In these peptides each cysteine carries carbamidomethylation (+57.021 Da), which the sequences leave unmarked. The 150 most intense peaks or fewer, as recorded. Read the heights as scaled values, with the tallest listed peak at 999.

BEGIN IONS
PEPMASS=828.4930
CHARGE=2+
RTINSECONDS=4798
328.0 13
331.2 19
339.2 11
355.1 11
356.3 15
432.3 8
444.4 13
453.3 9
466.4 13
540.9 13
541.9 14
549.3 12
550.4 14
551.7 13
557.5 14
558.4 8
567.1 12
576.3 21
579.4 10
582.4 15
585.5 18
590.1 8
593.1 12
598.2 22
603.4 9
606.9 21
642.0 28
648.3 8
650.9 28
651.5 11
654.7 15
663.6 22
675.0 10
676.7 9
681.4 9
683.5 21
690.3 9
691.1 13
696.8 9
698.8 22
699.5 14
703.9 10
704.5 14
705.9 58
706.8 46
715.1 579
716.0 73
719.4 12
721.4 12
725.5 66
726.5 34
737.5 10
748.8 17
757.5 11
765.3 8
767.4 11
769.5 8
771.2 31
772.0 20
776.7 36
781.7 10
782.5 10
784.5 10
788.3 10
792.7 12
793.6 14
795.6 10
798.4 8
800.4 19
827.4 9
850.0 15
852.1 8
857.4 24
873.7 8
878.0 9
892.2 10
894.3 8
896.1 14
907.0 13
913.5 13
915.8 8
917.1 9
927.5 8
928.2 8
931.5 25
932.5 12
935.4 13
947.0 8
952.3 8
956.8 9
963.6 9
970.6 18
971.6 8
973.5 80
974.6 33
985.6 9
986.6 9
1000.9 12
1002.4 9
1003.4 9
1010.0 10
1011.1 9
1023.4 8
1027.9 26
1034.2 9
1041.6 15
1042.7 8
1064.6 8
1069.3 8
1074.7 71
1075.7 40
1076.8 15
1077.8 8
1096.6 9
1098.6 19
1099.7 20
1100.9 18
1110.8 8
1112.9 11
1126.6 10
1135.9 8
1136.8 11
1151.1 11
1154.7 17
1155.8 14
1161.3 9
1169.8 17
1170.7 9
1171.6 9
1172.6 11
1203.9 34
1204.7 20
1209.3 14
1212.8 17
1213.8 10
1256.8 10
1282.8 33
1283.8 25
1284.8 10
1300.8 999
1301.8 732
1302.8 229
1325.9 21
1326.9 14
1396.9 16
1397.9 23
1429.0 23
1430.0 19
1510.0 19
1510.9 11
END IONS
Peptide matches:
- NIKPETFTPALIALK, secure
PTMs: none; Chemical formula: C78H130N18O21; Monoisotopic mass: 1654.9658 Da; Explained intensity: 60%; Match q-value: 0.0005; Protein's organism: Mesomycoplasma hyopneumoniae; Order not fixed by the main ion series: N1-I2, P4-E5, F7-T8, P9-L11, A13-K15
Fragment matches:
b(11)++ 606.9
y(12)-H2O++ 642.0
y(12)++ 650.9
b(6) 683.5
y(13)-H2O++ 705.9
y(13)++ 715.1
y(7) 725.5
y(7) iso1 726.5
b(8) 931.5
b(8) iso1 932.5
y(9) 973.5
y(9) iso1 974.6
y(10) 1074.7
y(10) iso1 1075.7
y(12)-H2O 1282.8
y(12) 1300.8
y(12) iso1 1301.8
b(12) 1325.9
b(12) iso1 1326.9
y(13) 1429.0
y(13) iso1 1430.0

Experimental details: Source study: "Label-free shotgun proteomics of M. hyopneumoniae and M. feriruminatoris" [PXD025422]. Organisms in this study: Mesomycoplasma hyopneumoniae 232 and Mycoplasma feriruminatoris. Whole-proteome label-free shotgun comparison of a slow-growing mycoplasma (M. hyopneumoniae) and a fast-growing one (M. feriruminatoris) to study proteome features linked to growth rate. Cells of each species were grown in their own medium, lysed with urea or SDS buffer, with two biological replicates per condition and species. The sample: strain: 232; material: cells; medium: Hayflick medium without glucose with 0.5% sodium pyruvate; time: 48 h growth. Digestion was done with trypsin. Fragmentation by CID; spectra measured on LTQ Orbitrap Velos. Fragments were measured at unit resolution, so match them within 0.5 m/z.